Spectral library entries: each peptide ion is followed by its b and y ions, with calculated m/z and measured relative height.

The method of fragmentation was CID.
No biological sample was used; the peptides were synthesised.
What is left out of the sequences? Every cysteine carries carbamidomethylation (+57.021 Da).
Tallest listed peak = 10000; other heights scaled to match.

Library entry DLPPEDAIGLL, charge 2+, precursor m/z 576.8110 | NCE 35
229.118/1459 [b2]
245.186/834 [y2]
302.207/3334 [y3]
326.171/312 [b3]
415.292/2187 [y4]
423.224/208 [b4]
486.329/1459 [y5]
552.266/1459 [b5]
601.356/938 [y6]
667.293/1250 [b6]
730.398/208 [y7]
738.330/2396 [b7]
827.451/521 [y8]
851.415/10000 [b8]
908.436/5834 [b9]
924.504/2083 [y9]
1021.520/7711 [b10]

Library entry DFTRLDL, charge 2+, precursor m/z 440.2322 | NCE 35
132.102/700 [y1]
247.129/1300 [y2]
263.103/3401 [b2]
309.184/100 [y5^2+]
360.213/800 [y3]
364.150/500 [b3]
374.685/1899 [b6^2+]
382.719/600 [y6^2+]
516.314/1100 [y4]
520.251/1000 [b4]
617.362/10000 [y5]
633.336/1700 [b5]
748.362/3899 [b6]

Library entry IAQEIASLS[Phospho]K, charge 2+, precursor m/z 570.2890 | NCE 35
185.128/1400 [b2]
293.136/300 [y5^2+]
313.187/2200 [b3]
314.111/1801 [y2]
349.678/200 [y6^2+]
414.199/1801 [y7^2+]
427.195/1300 [y3]
442.230/10000 [b4]
478.228/6401 [y8^2+]
514.227/7402 [y4]
555.314/6201 [b5]
585.264/5000 [y5]
626.351/3501 [b6]
698.348/3501 [y6]
713.383/800 [b7]
826.467/4299 [b8]
827.391/3201 [y7]
955.450/1000 [y8]
993.465/1300 [b9]
1026.487/1300 [y9]

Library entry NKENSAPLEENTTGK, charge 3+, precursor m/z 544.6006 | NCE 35
204.134/200 [y2]
305.182/400 [y3]
322.654/700 [b6^2+]
371.180/1400 [b7^2+]
372.188/400 [b3]
389.682/200 [y7^2+]
406.230/300 [y4]
427.722/600 [b8^2+]
486.231/1500 [b4]
492.243/800 [b9^2+]
494.751/10000 [y9^2+]
520.273/600 [y5]
530.269/200 [y10^2+]
556.765/300 [b10^2+]
573.263/500 [b5]
613.786/500 [b11^2+]
644.300/4600 [b6]
649.315/1200 [y6]
664.310/400 [b12^2+]
714.834/700 [b13^2+]
743.344/200 [b14^2+]
778.358/1300 [y7]
854.437/200 [b8]
891.442/300 [y8]
988.495/700 [y9]

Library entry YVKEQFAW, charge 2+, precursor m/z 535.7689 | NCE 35
205.097/3000 [y1]
263.139/2300 [b2]
276.134/1200 [y2]
391.234/400 [b3]
398.205/300 [b6^2+]
404.703/400 [y6^2+]
423.203/1000 [y3]
433.724/1000 [b7^2+]
520.277/800 [b4]
551.261/200 [y4]
648.335/1200 [b5]
680.304/700 [y5]
795.404/2100 [b6]
808.399/10000 [y6]
866.441/9702 [b7]
907.467/300 [y7]

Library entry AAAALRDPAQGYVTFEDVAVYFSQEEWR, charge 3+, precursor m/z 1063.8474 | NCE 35
361.198/1400 [y2]
490.241/900 [y3]
491.225/200 [y7^2+]
554.341/300 [b6]
593.304/200 [b12^2+]
619.283/1899 [y4]
622.291/200 [y9^2+]
642.838/200 [b13^2+]
669.368/400 [b7]
693.362/200 [b14^2+]
747.342/2500 [y5]
766.421/200 [b8]
766.896/100 [b15^2+]
831.418/600 [b16^2+]
834.374/6001 [y6]
837.458/500 [b9]
888.931/1300 [b17^2+]
902.912/400 [y14^2+]
938.465/3401 [b18^2+]
953.436/500 [y15^2+]
965.516/2100 [b10]
973.984/5898 [b19^2+]
981.442/5400 [y7]
1002.971/200 [y16^2+]
1022.538/400 [b11]
1023.518/8701 [b20^2+]
1105.050/3401 [b21^2+]
1144.506/10000 [y8]
1177.042/400 [y19^2+]
1178.584/4299 [b22^2+]
1185.601/700 [b12]
1212.561/400 [y20^2+]
1222.100/3000 [b23^2+]
1243.574/3000 [y9]
1261.087/400 [y21^2+]
1284.670/1200 [b13]
1286.129/1100 [b24^2+]
1314.611/2200 [y10]
1318.601/300 [y22^2+]
1350.651/2800 [b25^2+]
1385.717/400 [b14]
1396.651/200 [y23^2+]
1413.680/200 [y11]
1415.172/4500 [b26^2+]
1453.193/100 [y24^2+]
1508.212/2700 [b27^2+]
1528.707/300 [y12]
1532.786/300 [b15]
1657.749/200 [y13]
1661.828/200 [b16]
1776.855/100 [b17]
1875.924/200 [b18]
1905.865/200 [y15]

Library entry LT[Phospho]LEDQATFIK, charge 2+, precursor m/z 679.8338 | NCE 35
260.197/1899 [y2]
290.179/300 [y5^2+]
295.105/2100 [b2]
354.208/1400 [y6^2+]
407.265/4399 [y3]
408.189/1400 [b3]
476.243/500 [y8^2+]
508.313/10000 [y4]
532.785/2400 [y9^2+]
537.232/3201 [b4]
579.350/5801 [y5]
623.292/7900 [y10^2+]
652.259/9902 [b5]
707.409/4399 [y6]
780.318/900 [b6]
822.436/8398 [y7]
851.355/600 [b7]
951.478/6802 [y8]
952.402/3201 [b8]
1064.562/4800 [y9]
1099.471/400 [b9]
1212.555/1600 [b10]
1245.576/400 [y10]

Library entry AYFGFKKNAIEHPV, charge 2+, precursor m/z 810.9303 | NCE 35
352.198/300 [y3]
382.176/100 [b3]
439.198/200 [b4]
481.241/200 [y4]
586.266/1000 [b5]
594.325/300 [y5]
620.346/300 [y11^2+]
635.335/200 [b11^2+]
665.362/300 [y6]
693.880/1100 [y12^2+]
703.864/10000 [b12^2+]
714.361/100 [b6]
752.391/800 [b13^2+]
775.412/300 [y13^2+]
779.405/900 [y7]
842.456/300 [b7]
907.500/1000 [y8]
956.499/100 [b8]
1027.536/300 [b9]
1035.595/600 [y9]
1140.620/500 [b10]
1182.663/100 [y10]
1239.684/200 [y11]
1269.663/1100 [b11]
1406.722/1600 [b12]

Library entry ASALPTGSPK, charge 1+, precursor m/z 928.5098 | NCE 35
331.198/300 [y3]
343.198/800 [b4]
388.219/400 [y4]
440.250/400 [b5]
489.267/200 [y5]
586.320/10000 [y6]
598.320/300 [b7]
685.352/1700 [b8]
699.404/1300 [y7]
770.441/800 [y8]
782.404/200 [b9]
857.473/200 [y9]

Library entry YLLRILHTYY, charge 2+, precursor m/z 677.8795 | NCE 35
277.155/326 [b2]
345.145/1631 [y2]
446.192/761 [y3]
455.287/2717 [b7^2+]
483.264/2827 [y7^2+]
505.811/10000 [b8^2+]
539.806/435 [y8^2+]
546.340/1087 [b4]
583.251/3696 [y4]
587.343/8696 [b9^2+]
596.348/978 [y9^2+]
659.424/1957 [b5]
696.335/326 [y5]
772.508/7393 [b6]
809.419/217 [y6]
909.567/6631 [b7]
965.520/326 [y7]
1010.615/2610 [b8]
1078.604/544 [y8]

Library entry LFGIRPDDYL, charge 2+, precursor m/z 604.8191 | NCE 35
261.160/2800 [b2]
295.165/1500 [y2]
318.181/1200 [b3]
389.690/100 [y6^2+]
400.227/100 [b7^2+]
410.192/200 [y3]
431.265/1400 [b4]
457.740/1300 [b8^2+]
525.219/5898 [y4]
539.272/10000 [b9^2+]
548.277/1700 [y9^2+]
587.366/6899 [b5]
622.272/2500 [y5]
684.419/200 [b6]
778.373/3101 [y6]
799.446/500 [b7]
891.457/600 [y7]
914.473/2700 [b8]
948.479/7998 [y8]
1077.536/2300 [b9]
1095.547/500 [y9]

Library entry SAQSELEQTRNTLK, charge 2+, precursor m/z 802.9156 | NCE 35
260.197/800 [y2]
287.135/700 [b3]
361.245/800 [y3]
374.167/500 [b4]
430.751/300 [y7^2+]
475.287/1600 [y4]
495.272/200 [y8^2+]
503.210/1899 [b5]
551.814/2000 [y9^2+]
565.775/800 [b10^2+]
616.294/2900 [b6]
622.797/1000 [b11^2+]
631.389/4199 [y5]
659.852/4199 [y11^2+]
673.321/5298 [b12^2+]
723.881/6899 [y12^2+]
729.863/900 [b13^2+]
732.436/6802 [y6]
745.336/2300 [b7]
759.400/1600 [y13^2+]
860.495/9502 [y7]
873.395/900 [b8]
974.443/1700 [b9]
989.537/8301 [y8]
1102.621/10000 [y9]
1130.544/5200 [b10]
1231.664/2100 [y10]
1244.587/2600 [b11]
1318.696/3799 [y11]
1345.634/4500 [b12]
1446.755/400 [y12]
1458.718/7402 [b13]